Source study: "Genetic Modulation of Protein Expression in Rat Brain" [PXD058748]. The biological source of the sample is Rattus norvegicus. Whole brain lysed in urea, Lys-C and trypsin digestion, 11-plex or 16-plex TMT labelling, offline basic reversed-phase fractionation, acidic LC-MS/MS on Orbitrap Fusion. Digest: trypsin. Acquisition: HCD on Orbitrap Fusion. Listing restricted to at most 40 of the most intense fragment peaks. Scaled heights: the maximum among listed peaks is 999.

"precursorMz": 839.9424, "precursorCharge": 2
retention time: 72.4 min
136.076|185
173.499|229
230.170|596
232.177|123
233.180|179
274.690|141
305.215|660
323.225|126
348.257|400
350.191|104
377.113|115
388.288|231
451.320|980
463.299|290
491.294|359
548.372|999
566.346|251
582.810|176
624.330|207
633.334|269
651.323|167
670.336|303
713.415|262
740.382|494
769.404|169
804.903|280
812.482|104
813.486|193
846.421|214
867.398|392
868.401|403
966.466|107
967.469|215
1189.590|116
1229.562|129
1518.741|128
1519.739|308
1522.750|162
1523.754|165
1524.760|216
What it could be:
#1 (+304.21)-WC(+57.02)TDVFDK(+304.21) (99%)
Modified residues: a TMTpro tag on the N-terminus, carbamidomethylation on C2 and a TMTpro tag on K8
Precursor mass error: +1.2 ppm
Explained intensity: 37%
Bond coverage: 6 of 7
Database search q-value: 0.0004
Organism: Rattus norvegicus
Precursor neutral mass: 1677.870 Da
Residues the ladder does not order: T3-D4
Marked peaks:
- y(1), 451.320
- intact tag, 305.215
- b(4)+i, 868.401
- b(4), 867.398
- b(1), 491.294
- a(1), 463.299
- y(3), 713.415
- y(2), 566.346
- b(2), 651.323
- int C(+57.02)TD, 377.113
- b(5), 966.466
- y(4), 812.482